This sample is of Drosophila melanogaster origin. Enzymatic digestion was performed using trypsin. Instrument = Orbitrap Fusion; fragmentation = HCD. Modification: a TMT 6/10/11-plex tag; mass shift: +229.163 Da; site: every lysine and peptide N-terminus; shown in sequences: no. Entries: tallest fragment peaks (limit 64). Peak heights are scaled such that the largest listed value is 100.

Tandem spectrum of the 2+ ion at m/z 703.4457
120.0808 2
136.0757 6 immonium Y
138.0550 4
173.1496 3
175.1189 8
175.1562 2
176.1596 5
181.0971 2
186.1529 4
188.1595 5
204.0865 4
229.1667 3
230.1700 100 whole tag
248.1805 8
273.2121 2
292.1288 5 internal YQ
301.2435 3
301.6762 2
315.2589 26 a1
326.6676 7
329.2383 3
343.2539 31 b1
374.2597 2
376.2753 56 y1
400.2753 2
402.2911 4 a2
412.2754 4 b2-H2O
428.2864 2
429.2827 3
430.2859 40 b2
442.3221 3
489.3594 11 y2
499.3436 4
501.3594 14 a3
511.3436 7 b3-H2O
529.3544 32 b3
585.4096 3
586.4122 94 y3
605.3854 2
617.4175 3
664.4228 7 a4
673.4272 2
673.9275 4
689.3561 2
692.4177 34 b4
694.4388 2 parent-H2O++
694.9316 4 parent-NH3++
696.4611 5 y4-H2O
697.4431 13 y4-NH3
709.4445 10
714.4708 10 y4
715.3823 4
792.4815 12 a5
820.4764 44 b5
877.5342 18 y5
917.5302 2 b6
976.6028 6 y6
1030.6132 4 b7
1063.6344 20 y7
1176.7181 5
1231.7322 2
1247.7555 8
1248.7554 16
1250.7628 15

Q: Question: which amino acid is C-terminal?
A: Lysine (K).

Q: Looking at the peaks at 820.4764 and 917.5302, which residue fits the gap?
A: Gap: 97.0538 | Match: proline (P) | Residue mass: 97.0528

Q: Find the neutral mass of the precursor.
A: Result 1404.877 Da; calc: (m/z − 1.00728) × 2.

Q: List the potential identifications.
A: ISVYQPLK [99%]

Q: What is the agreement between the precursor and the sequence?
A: The theoretical m/z is 703.4446, which gives an error of +1.6 ppm.

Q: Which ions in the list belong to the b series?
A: b1, b2, b3, b4, b5, b6 and b7.

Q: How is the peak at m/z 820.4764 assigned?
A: Assignment for m/z 820.4764: b5, i.e. the first 5 residues (ISVYQ), charge 1+.

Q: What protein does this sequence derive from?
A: 26S proteasome non-ATPase regulatory subunit 5 (CG12096, Q9VYG1), residues 284 to 291.